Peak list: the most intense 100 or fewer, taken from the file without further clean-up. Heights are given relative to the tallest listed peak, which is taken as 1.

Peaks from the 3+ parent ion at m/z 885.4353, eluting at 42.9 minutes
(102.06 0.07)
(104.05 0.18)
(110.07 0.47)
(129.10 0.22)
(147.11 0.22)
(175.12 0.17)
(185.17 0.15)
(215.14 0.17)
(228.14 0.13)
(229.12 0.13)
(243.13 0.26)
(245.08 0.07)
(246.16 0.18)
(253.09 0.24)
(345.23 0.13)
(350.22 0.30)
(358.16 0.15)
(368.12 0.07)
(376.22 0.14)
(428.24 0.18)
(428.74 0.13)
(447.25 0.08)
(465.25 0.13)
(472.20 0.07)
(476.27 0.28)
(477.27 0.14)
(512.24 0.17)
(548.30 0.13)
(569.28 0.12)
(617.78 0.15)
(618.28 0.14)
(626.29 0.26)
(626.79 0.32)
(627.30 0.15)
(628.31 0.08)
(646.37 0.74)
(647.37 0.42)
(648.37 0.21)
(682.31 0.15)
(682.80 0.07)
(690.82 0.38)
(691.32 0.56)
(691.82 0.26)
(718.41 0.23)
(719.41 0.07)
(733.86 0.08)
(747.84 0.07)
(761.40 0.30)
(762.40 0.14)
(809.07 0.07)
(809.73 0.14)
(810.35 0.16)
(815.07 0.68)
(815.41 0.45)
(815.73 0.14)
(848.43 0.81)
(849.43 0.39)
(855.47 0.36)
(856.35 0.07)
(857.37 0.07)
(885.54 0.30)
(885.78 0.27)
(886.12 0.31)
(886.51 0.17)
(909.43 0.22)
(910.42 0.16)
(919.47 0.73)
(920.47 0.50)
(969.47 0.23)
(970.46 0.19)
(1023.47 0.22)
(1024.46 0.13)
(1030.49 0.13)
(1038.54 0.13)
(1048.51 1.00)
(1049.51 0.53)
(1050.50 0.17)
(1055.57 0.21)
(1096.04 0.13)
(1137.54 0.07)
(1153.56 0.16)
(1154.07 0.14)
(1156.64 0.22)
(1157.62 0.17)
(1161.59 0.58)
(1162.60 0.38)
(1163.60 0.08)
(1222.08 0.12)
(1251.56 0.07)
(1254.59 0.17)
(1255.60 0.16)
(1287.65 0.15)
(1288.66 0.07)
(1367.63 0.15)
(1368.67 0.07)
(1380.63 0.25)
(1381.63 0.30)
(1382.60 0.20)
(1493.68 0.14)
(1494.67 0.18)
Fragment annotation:
175.12  y1 +R
246.16  y2 +A
345.23  y3 +V
476.27  y4 +M
646.37  y6 +GI
761.40  y7 +D
848.43  y8 +S
919.47  y9 +A
1048.51  y10 +E
1161.59  y11 +I
243.13  b2 +IE
810.35  b7
909.43  b8 +V
1023.47  b9 +N
512.24  b9++
1251.56  b11 +LD
626.29  b11++
1380.63  b12 +E
690.82  b12++
1030.49  y10-H2O
617.78  b11-NH3++
682.31  b12-NH3++
1024.46  b19-H2O++
215.14  a2
228.14  int NL
229.12  int LD
245.08  int DE
358.16  int LDE
472.20  int NLDE
102.06  imm. E
104.05  imm. M
110.07  imm. H
477.27  y4 iso1
626.79  b11++ iso1
627.30  b11++ iso2
762.40  y7 iso1
849.43  y8 iso1
920.47  y9 iso1
1049.51  y10 iso1
1162.60  y11 iso1
1163.60  y11 iso2
1381.63  b12 iso1
Possible peptides:
- IENHQGMVNLDEIIEASDGIMVAR (very strong)
Molecular formula: C111H184N32O39S2
Calculated monoisotopic mass: 2653.2840 Da
Mass error: +0.0 ppm
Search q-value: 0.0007
Protein match: Pyruvate kinase (ANN_01677, A0ABQ8TX45)
Residues: 333-356
Taxon: Periplaneta americana
Likely co-fragmented peptide: VIHDNFEIVEGLMTTVHAVTATQK/3 at m/z 885.13, with y1 147.11, b3 350.22, y3 376.22, y4 447.25, b4 465.25, y5 548.30, y6 647.37, y7 718.41, y8 855.47, y11 1156.64

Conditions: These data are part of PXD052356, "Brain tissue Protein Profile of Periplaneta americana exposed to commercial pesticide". Organism of origin: Periplaneta americana. Enzymatic digestion was performed using trypsin. The mass spectrometer used was Q Exactive, with HCD as the fragmentation method.